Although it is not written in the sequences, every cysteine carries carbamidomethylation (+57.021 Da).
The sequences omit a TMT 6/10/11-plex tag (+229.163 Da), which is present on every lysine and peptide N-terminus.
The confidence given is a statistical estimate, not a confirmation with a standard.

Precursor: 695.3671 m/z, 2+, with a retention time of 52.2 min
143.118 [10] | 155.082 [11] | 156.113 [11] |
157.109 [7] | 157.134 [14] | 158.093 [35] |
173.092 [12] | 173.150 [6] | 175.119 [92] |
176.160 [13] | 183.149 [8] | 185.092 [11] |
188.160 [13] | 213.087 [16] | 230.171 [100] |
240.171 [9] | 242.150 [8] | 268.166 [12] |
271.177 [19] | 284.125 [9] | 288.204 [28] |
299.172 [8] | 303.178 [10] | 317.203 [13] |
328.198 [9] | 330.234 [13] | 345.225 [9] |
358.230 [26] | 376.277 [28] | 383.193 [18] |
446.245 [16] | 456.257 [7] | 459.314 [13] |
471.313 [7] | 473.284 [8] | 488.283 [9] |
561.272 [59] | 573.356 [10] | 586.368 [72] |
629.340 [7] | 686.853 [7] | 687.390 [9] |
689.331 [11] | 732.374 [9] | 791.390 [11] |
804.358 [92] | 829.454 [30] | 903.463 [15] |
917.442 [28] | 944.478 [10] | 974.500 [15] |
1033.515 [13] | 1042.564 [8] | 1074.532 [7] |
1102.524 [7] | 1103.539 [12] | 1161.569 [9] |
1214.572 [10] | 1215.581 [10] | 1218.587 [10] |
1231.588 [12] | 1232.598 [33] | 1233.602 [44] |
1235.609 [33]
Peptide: SEDQDLQGLR - 99%
Mods: only the fixed ones; Elemental formula: C54[13C]4H97N16[15N]O22; Theoretical neutral mass: 1388.7099 Da; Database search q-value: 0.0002; Measured neutral mass: 1388.720 Da; Stretches of unproven order: none
Assignments: 157.109 is y1-H2O+; 158.093 is y1-NH3+; 175.119 is y1+; 230.171 is tag ion; 242.150 is internal-LQ; 271.177 is y2-NH3+; 288.204 is y2+; 299.172 is internal-LQG; 317.203 is b1+; 328.198 is y3-NH3+; 345.225 is y3+; 446.245 is b2+; 456.257 is y4-NH3+; 473.284 is y4+; 561.272 is b3+; 586.368 is y5+; 686.853 is precursor-NH3++; 689.331 is b4+; 804.358 is b5+; 829.454 is y7+; 917.442 is b6+; 944.478 is y8+; 1074.532 is a8+; 1102.524 is b8+

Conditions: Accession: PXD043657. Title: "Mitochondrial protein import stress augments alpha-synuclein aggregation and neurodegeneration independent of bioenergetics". The sample was obtained from Mus musculus. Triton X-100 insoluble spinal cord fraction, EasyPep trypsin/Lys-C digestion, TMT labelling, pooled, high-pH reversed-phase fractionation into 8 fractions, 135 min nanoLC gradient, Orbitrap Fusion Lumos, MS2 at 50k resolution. The sample: material: spinal cord, Triton X-100 insoluble fraction; extract: 0.5% Triton X-100 insoluble fraction. The peptides result from digestion with trypsin. The data come from Orbitrap Fusion Lumos.